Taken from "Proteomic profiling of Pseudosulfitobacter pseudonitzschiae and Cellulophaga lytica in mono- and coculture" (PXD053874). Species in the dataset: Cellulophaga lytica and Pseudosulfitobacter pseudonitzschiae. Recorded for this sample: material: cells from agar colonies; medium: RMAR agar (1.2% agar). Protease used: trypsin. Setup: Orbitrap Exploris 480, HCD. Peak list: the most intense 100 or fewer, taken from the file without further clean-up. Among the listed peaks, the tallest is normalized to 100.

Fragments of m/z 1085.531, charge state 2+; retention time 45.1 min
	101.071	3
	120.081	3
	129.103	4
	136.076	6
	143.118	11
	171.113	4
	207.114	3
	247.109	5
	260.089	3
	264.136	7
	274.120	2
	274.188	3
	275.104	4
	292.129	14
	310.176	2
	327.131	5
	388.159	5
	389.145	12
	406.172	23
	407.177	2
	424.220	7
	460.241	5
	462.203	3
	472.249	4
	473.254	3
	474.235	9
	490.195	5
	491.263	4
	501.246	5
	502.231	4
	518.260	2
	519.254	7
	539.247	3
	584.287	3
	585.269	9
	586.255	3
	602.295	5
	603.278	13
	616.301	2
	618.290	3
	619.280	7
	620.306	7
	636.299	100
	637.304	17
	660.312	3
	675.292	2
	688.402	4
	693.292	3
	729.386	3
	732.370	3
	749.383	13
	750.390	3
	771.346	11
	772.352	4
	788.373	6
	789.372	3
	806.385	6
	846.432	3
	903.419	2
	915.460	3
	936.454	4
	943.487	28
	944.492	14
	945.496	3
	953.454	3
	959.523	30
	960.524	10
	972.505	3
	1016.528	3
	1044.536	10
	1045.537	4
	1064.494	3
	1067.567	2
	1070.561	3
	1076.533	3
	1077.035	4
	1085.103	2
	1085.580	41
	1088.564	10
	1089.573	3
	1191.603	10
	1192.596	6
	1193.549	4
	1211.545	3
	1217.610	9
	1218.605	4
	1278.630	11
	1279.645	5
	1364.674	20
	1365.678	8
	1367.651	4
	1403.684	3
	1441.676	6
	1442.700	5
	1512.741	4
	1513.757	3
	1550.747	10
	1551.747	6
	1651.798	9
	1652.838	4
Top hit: QYNITWFEEPIIPDNYK, confident, 99%
PTMs: none
Theoretical neutral mass: 2169.0419 Da
Matched intensity: 60%
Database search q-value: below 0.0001
Protein match: Mandelate racemase (Celly_0412, F0RIC1)
Residues: 217-233
Species: Cellulophaga lytica
Precursor neutral mass: 2169.047 Da
Labelled peaks:
- a(1), 101.071
- immonium F, 120.081
- y(1)-H2O, 129.103
- immonium Y, 136.076
- a(2), 264.136
- b(2)-H2O, 274.120
- b(2)-NH3, 275.104
- b(2), 292.129
- y(2), 310.176
- PDN internal, 327.131
- b(3)-H2O, 388.159
- b(3)-NH3, 389.145
- b(3), 406.172
- b(3) M+1, 407.177
- y(3), 424.220
- PDNY internal, 490.195
- a(4), 491.263
- b(4)-H2O, 501.246
- b(4)-NH3, 502.231
- b(4), 519.254
- y(4), 539.247
- b(5)-H2O, 602.295
- b(5)-NH3, 603.278
- y(5)-H2O, 618.290
- y(5)-NH3, 619.280
- b(5), 620.306
- y(5), 636.299
- y(5) M+1, 637.304
- y(6), 749.383
- y(6) M+1, 750.390
- b(6)-H2O, 788.373
- b(6)-H2O M+1, 789.372
- b(6), 806.385
- b(7), 953.454
- y(8), 959.523
- y(8) M+1, 960.524
- b(8)-H2O, 1064.494
- y(9)-H2O, 1070.561
- prec-H2O(2+), 1076.533
- prec-H2O(2+) M+1, 1077.035
- y(9), 1088.564
- y(9) M+1, 1089.573
- b(9), 1211.545
- y(10), 1217.610
- y(10) M+1, 1218.605
- y(11), 1364.674
- y(11) M+1, 1365.678
- y(12), 1550.747
- y(12) M+1, 1551.747
- y(13), 1651.798